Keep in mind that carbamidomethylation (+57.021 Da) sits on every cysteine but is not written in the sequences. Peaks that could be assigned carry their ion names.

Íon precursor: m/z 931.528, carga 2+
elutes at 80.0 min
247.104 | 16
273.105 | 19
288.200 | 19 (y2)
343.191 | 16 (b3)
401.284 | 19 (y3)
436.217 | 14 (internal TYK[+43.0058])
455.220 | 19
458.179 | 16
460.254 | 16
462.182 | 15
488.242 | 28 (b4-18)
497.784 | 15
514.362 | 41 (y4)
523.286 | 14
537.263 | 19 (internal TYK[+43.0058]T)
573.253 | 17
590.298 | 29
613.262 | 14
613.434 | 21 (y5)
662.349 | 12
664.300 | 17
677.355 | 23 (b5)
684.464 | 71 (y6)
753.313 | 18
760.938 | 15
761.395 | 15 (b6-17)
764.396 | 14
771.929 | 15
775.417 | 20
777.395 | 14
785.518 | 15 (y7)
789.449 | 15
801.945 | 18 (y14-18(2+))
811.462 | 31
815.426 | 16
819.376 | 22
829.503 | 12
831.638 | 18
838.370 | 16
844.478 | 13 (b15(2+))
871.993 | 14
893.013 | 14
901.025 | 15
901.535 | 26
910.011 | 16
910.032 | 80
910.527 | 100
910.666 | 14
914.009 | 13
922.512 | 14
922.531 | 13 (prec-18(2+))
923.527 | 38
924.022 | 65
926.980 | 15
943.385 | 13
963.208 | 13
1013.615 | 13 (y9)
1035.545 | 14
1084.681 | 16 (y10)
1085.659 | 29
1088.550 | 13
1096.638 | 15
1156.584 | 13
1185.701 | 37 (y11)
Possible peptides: {"LQTYK[+43.0058]TAVETAVLLLR": 0.85}
Elemental formula: C84H144N22O25; Calculated monoisotopic mass: 1861.0673 Da; Backbone bonds with an ion: 11 of 15; Order not fixed by the main ion series: L1-T3, Y4-K5, V8-E9

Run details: Experimental condition: organism: Macaca fascicularis; material: sperm. Proteins were proteolysed with trypsin. The mass spectrometer used for acquisition was timsTOF Pro.